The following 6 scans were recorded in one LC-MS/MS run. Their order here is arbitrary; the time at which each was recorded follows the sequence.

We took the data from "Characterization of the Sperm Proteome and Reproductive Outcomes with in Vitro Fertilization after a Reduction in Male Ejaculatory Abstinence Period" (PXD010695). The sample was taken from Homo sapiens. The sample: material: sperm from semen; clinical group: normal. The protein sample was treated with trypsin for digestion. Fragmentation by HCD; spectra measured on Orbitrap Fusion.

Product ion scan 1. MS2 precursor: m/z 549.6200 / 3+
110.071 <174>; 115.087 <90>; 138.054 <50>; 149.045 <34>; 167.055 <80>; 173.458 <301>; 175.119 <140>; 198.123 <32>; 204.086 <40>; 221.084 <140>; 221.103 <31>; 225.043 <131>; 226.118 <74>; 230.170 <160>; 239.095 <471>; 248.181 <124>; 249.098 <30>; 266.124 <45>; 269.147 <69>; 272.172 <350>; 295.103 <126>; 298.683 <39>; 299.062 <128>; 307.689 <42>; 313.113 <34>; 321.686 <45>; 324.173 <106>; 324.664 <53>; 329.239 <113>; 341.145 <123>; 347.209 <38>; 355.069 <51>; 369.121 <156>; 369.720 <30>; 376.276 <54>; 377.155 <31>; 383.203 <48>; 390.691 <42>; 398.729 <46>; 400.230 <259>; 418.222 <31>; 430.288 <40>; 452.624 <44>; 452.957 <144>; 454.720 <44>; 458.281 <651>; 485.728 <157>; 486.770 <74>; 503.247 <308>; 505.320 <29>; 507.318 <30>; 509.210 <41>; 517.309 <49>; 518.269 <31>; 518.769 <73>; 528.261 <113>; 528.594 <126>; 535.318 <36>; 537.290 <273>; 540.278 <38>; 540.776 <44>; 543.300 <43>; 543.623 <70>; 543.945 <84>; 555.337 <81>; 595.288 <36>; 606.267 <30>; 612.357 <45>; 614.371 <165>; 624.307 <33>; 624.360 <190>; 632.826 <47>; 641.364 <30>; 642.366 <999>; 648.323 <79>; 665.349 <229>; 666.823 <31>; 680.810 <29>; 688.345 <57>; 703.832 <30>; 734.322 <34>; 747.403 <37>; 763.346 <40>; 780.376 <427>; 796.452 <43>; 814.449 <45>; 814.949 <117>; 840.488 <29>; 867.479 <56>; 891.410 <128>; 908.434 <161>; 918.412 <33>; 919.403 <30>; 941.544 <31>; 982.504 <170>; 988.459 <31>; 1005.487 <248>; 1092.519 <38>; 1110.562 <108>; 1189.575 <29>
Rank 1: (+229.16)-VEPSPQDQHQPR [99%]
Fragment assignments: [(642.366, "b4"), (458.281, "b2"), (780.376, "y6"), (272.172, "y2"), (503.247, "y8 2+"), (537.290, "y4"), (400.230, "y3"), (1005.487, "y8"), (665.349, "y5"), (624.360, "b4-H2O"), (110.071, "immonium H"), (982.504, "b7"), (614.371, "a4"), (908.434, "y7"), (230.170, "cleaved tag"), (175.119, "y1"), (891.410, "y7-NH3"), (341.145, "int. PQD"), (329.239, "b1"), (1110.562, "b8"), (543.945, "precursor-NH3 3+"), (555.337, "b3"), (648.323, "y5-NH3"), (226.118, "int. PQ"), (269.147, "y4 2+"), (688.345, "b10 2+"), (867.479, "b6"), (324.664, "y5-NH3 2+"), (383.203, "y3-NH3"), (266.124, "int. QH"), (454.720, "y7 2+"), (390.691, "y6 2+"), (509.210, "int. QDQH"), (763.346, "y6-NH3"), (430.288, "a2"), (1092.519, "y9"), (595.288, "y10 2+"), (734.322, "int. PQDQHQ"), (198.123, "int. PQ-CO"), (988.459, "y8-NH3"), (606.267, "int. PQDQH"), (1189.575, "y10")]
Retention time: 10.2 min

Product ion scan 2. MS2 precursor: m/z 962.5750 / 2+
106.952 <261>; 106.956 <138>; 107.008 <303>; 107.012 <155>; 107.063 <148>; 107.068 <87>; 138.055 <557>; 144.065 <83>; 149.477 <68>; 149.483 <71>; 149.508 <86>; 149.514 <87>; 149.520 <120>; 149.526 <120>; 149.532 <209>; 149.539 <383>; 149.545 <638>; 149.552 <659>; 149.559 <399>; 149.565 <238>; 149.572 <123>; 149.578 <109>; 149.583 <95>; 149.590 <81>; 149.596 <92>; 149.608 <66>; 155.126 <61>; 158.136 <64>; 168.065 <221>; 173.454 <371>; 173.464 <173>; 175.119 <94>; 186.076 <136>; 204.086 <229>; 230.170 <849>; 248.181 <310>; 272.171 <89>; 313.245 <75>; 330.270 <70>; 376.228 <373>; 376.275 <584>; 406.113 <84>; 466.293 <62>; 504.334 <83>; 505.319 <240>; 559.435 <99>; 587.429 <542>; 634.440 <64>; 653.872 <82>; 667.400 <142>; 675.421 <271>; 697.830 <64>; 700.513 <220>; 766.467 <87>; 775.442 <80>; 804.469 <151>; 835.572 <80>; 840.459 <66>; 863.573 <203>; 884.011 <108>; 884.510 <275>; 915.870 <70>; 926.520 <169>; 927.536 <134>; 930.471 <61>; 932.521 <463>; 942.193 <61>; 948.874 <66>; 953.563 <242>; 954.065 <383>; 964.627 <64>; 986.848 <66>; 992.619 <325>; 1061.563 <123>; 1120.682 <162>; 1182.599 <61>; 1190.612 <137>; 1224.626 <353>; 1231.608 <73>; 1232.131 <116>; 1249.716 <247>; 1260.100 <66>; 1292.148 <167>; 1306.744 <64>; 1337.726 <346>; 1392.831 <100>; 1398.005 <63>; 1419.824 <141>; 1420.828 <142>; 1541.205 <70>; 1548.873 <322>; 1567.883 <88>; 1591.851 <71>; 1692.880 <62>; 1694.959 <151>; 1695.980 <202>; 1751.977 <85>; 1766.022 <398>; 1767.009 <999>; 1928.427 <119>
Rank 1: (+229.16)-K(+229.16)IYEQEGLEK(+229.16) [99%]
Fragment assignments: [(230.170, "cleaved tag"), (376.275, "y1"), (587.429, "b1"), (932.521, "y6"), (954.065, "precursor-NH3 2+"), (1224.626, "y8"), (1337.726, "y9"), (992.619, "b4"), (1548.873, "b9"), (675.421, "y4"), (1249.716, "b6"), (953.563, "precursor-H2O 2+"), (505.319, "y2"), (700.513, "b2"), (863.573, "b3"), (1120.682, "b5"), (804.469, "y5"), (1420.828, "b8 13C"), (1419.824, "b8"), (1061.563, "y7"), (559.435, "a1"), (653.872, "b7 2+"), (835.572, "a3"), (1306.744, "b7"), (964.627, "a4")]
Retention time: 19.8 min

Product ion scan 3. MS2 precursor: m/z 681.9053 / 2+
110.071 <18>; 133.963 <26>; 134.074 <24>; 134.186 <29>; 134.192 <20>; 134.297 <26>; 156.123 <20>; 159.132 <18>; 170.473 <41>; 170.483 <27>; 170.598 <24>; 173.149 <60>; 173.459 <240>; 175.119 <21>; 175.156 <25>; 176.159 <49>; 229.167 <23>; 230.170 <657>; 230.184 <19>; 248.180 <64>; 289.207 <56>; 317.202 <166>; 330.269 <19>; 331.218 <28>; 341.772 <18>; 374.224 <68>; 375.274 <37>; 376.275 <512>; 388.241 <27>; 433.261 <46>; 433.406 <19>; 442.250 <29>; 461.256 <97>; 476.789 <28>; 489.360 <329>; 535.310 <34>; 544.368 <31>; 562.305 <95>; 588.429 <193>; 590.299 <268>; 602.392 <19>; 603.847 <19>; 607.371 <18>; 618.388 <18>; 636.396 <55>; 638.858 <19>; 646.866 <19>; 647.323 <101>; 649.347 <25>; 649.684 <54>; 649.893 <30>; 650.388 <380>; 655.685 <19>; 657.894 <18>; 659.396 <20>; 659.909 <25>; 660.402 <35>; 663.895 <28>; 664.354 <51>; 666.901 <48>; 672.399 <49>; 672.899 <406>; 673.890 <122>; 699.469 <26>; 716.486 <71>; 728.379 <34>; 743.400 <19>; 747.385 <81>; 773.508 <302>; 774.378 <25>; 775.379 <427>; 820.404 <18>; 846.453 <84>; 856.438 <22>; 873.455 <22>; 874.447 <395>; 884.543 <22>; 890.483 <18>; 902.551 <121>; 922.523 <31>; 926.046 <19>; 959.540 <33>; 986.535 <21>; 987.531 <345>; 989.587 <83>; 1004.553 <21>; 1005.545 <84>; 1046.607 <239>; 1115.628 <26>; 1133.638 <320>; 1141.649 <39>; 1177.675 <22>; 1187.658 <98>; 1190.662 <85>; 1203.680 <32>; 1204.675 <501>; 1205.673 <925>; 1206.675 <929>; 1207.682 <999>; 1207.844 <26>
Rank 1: (+229.16)-SGSEGQVLK(+229.16) [99%]
Fragment assignments: [(230.170, "cleaved tag"), (376.275, "y1"), (775.379, "b6"), (672.899, "precursor-H2O 2+"), (874.447, "b7"), (987.531, "b8"), (489.360, "y2"), (773.508, "y5"), (590.299, "b4"), (1046.607, "y8"), (588.429, "y3"), (317.202, "b1"), (902.551, "y6"), (647.323, "b5"), (461.256, "b3"), (562.305, "a4"), (846.453, "a7"), (989.587, "y7"), (747.385, "a6"), (716.486, "y4"), (374.224, "b2"), (289.207, "a1"), (433.261, "a3"), (959.540, "a8"), (856.438, "b7-H2O"), (884.543, "y6-H2O")]
Retention time: 16.3 min

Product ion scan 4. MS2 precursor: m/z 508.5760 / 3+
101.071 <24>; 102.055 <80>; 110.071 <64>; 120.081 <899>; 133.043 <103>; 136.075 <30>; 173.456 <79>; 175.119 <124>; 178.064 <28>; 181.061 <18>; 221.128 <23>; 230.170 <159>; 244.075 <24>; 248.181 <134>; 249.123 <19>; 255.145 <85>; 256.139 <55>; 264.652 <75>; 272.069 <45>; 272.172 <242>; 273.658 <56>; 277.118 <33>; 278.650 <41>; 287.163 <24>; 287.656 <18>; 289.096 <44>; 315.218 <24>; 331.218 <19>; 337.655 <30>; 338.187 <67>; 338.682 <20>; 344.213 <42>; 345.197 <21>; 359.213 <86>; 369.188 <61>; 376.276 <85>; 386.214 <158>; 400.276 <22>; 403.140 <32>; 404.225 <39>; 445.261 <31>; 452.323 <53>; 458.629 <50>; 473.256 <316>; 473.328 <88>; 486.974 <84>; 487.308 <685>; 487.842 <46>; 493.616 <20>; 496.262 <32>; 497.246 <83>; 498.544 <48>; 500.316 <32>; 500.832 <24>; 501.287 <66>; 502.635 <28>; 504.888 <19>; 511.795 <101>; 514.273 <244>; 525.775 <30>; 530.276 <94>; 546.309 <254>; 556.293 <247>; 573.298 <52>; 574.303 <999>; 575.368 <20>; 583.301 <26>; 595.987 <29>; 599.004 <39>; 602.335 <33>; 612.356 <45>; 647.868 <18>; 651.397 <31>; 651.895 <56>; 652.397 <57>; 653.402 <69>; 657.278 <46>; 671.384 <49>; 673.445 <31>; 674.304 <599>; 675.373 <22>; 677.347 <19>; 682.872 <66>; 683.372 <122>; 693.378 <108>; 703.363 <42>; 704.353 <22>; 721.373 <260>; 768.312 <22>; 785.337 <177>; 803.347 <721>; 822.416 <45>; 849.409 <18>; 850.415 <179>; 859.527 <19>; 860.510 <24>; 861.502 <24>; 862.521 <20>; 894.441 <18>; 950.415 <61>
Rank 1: (+229.16)-ENTFEC(+57.02)QNPR [99%]
Fragment assignments: [(574.303, "b3"), (120.081, "immonium F"), (803.347, "y6"), (674.304, "y5"), (473.256, "b2"), (721.373, "b4"), (546.309, "a3"), (556.293, "b3-H2O"), (514.273, "y4"), (272.172, "y2"), (850.415, "b5"), (785.337, "y6-H2O"), (230.170, "cleaved tag"), (386.214, "y3"), (175.119, "y1"), (693.378, "a4"), (133.043, "immonium C(cam)"), (359.213, "b1"), (255.145, "y2-NH3"), (497.246, "y4-NH3"), (102.055, "immonium E"), (950.415, "y7"), (369.188, "y3-NH3"), (657.278, "y5-NH3"), (822.416, "a5"), (289.096, "int. C(+57.02)Q"), (703.363, "b4-H2O"), (277.118, "int. FE"), (403.140, "int. C(+57.02)QN"), (496.262, "y4-H2O"), (445.261, "a2"), (337.655, "y5 2+"), (101.071, "immonium Q"), (221.128, "int. TF-CO"), (249.123, "int. TF"), (331.218, "a1")]
Retention time: 14.7 min

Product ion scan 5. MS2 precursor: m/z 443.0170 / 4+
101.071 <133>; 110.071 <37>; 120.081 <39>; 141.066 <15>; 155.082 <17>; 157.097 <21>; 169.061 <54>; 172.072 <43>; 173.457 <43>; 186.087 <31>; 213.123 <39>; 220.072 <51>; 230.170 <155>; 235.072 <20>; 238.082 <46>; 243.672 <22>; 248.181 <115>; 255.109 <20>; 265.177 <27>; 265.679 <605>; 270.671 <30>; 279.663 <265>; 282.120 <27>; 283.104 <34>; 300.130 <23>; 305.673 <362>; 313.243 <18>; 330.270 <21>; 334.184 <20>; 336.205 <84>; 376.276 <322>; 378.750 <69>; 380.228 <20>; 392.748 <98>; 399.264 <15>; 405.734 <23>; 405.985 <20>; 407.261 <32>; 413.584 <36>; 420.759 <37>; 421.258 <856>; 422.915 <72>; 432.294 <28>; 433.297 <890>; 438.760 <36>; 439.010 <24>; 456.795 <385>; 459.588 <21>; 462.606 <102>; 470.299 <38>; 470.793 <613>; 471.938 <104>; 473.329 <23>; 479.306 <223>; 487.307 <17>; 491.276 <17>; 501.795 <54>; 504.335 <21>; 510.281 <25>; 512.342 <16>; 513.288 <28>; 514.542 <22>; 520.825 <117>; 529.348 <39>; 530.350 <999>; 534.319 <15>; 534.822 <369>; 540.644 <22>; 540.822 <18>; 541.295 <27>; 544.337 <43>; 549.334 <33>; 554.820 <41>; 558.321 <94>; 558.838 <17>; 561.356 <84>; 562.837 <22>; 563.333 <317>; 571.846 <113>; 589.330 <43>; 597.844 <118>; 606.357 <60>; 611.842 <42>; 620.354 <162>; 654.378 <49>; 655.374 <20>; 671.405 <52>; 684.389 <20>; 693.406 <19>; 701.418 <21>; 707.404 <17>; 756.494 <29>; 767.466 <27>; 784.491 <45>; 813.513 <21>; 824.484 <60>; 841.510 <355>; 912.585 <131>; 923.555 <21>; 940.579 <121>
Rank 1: (+229.16)-RGDIIGVQGNPGK(+229.16) [99%]
Fragment assignments: [(530.350, "y3"), (433.297, "y2"), (421.258, "b6 2+"), (470.793, "b7 2+"), (265.679, "y3 2+"), (534.822, "b8 2+"), (841.510, "b6"), (376.276, "y1"), (563.333, "b9 2+"), (279.663, "b3 2+"), (620.354, "b10 2+"), (230.170, "cleaved tag"), (101.071, "immonium Q"), (912.585, "a7"), (940.579, "b7"), (392.748, "b5 2+"), (558.321, "b3"), (336.205, "b4 2+"), (824.484, "b6-NH3"), (671.405, "b4"), (654.378, "b4-NH3"), (784.491, "b5"), (172.072, "int. GN"), (611.842, "b10-NH3 2+"), (554.820, "b9-NH3 2+"), (438.760, "precursor-NH3 4+"), (186.087, "int. QG"), (756.494, "a5"), (541.295, "b3-NH3"), (767.466, "b5-NH3"), (439.010, "precursor-NH3 4+ 13C"), (300.130, "int. QGN"), (701.418, "y5"), (813.513, "a6"), (923.555, "b7-NH3"), (157.097, "int. GV"), (655.374, "y11-NH3 2+"), (684.389, "y5-NH3"), (155.082, "int. PG"), (512.342, "y3-H2O")]
Retention time: 17.2 min

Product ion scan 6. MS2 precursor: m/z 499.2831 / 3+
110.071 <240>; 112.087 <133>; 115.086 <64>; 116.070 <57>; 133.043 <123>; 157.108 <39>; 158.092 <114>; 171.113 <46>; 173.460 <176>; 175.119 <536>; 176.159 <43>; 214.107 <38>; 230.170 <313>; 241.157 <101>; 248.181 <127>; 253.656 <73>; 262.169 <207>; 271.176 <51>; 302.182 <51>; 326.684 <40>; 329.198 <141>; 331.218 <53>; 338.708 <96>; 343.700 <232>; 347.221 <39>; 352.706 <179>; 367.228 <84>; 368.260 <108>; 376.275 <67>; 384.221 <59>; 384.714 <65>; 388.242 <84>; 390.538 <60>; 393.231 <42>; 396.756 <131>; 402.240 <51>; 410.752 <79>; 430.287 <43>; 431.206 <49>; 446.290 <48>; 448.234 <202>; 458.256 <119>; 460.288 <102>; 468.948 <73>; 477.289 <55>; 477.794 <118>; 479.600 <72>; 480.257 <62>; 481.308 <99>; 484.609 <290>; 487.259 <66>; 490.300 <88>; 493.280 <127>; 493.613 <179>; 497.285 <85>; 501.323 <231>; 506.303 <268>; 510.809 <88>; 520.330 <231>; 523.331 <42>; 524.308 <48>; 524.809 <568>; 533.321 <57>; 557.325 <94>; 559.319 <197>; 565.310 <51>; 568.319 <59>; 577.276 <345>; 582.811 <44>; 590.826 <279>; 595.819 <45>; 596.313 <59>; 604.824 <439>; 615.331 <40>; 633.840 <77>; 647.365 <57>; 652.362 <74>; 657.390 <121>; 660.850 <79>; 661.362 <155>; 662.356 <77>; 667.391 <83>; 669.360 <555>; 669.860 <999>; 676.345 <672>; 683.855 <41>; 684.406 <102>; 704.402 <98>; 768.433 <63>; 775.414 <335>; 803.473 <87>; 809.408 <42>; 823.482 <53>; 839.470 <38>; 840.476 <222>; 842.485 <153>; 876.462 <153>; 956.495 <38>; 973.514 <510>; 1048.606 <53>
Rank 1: (+229.16)-HRPTVVEC(+57.02)LR [99%]
Fragment assignments: [(676.345, "y5"), (524.809, "b7 2+"), (175.119, "y1"), (973.514, "y8"), (604.824, "b8 2+"), (577.276, "y4"), (775.414, "y6"), (230.170, "cleaved tag"), (506.303, "b2-NH3"), (110.071, "immonium H"), (262.169, "b2 2+"), (448.234, "y3"), (493.613, "precursor-NH3 3+"), (352.706, "b4-NH3 2+"), (661.362, "b9 2+"), (876.462, "y7"), (112.087, "immonium R-NH3"), (493.280, "precursor-H2O 3+"), (133.043, "immonium C(cam)"), (158.092, "y1-NH3"), (460.288, "b6 2+"), (704.402, "b4-NH3"), (803.473, "b5-NH3"), (367.228, "b1"), (410.752, "b5 2+"), (652.362, "b9-H2O 2+"), (253.656, "b2-NH3 2+"), (487.259, "y8 2+"), (596.313, "b8-NH3 2+"), (1048.606, "b7"), (302.182, "b3-NH3 2+"), (271.176, "y2-NH3"), (402.240, "b5-NH3 2+"), (565.310, "y9 2+"), (431.206, "y3-NH3"), (595.819, "b8-H2O 2+"), (523.331, "b2"), (157.108, "y1-H2O"), (956.495, "y8-NH3")]
Retention time: 12.3 min